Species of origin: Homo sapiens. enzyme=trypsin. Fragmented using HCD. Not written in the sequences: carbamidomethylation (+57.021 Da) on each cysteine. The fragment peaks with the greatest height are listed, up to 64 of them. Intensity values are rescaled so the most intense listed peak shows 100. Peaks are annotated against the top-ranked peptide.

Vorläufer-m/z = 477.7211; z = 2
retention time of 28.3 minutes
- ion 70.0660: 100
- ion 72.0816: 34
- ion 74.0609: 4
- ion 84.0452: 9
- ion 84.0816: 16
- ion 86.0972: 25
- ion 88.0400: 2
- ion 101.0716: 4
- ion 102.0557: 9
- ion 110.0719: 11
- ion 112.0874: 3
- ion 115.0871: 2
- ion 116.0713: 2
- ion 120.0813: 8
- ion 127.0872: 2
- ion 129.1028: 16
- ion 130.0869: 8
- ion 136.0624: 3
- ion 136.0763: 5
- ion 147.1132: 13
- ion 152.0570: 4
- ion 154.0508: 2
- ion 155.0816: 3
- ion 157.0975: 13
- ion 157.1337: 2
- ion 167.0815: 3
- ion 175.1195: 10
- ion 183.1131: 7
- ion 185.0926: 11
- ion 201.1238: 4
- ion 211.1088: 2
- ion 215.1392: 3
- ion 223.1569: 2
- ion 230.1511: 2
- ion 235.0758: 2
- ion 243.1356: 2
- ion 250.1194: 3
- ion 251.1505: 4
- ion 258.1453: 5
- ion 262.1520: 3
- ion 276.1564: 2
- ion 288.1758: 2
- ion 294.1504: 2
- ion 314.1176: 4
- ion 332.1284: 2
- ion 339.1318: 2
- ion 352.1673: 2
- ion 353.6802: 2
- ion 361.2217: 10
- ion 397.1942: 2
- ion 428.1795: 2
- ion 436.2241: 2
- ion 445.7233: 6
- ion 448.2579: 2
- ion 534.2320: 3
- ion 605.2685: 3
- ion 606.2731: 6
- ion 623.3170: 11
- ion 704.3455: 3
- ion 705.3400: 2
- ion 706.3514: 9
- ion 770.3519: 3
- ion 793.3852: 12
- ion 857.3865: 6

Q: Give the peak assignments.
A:
P immonium	70.0660
V immonium	72.0816
a2	157.0975
y7-CH4SO	793.3852
b2	185.0926
y5	623.3170
y3	361.2217
y1	175.1195
y6-CH4SO	706.3514
F immonium	120.0813
precursor-CH4SO^2	445.7233
y7	857.3865
b3-H2O	314.1176
y2	262.1520
R-NH3 immonium	112.0874
y6	770.3519
b2-H2O	167.0815
D immonium	88.0400
b3	332.1284
internal SM(+15.99)	235.0758

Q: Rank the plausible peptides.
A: PSM(+15.99)FDVSR (99%)

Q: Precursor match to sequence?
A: Using the theoretical m/z of 477.7211, one obtains an error of 0.0 ppm.